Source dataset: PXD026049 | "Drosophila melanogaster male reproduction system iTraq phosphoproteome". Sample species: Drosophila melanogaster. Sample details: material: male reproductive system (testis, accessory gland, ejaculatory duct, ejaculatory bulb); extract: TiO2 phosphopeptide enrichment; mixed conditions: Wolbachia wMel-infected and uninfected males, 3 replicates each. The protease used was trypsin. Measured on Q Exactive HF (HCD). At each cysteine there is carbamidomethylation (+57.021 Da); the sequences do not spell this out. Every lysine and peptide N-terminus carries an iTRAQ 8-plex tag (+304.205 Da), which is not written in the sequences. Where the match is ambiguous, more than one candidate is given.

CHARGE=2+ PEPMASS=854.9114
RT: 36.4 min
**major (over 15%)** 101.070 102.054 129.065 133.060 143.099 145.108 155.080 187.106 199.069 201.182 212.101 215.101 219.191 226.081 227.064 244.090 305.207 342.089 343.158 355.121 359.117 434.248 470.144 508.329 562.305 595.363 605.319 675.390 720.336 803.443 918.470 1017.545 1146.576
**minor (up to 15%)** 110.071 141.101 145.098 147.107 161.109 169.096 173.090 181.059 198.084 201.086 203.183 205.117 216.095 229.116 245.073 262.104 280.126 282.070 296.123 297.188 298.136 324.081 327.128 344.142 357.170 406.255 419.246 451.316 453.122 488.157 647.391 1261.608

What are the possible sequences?
EQIQDVEDQDVS
Confidence in the match: very high, 99%

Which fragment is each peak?
101.070 Imm-Q | 102.054 Imm-E | 187.106 y2-H2O | 205.117 y2 | 305.207 intact tag | 343.158 internal QDV | 344.142 internal DVE | 357.170 internal IQD | 359.117 internal DQD | 406.255 a1 | 434.248 b1 | 488.157 internal EDQD | 562.305 b2 | 647.391 a3 | 675.390 b3 | 803.443 b4 | 918.470 b5 | 1017.545 b6 | 1146.576 b7 | 1261.608 b8

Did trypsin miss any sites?
It has none.

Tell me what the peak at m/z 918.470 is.
m/z 918.470 represents b5, namely the first 5 residues (EQIQD), charge 1+.

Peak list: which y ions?
y2.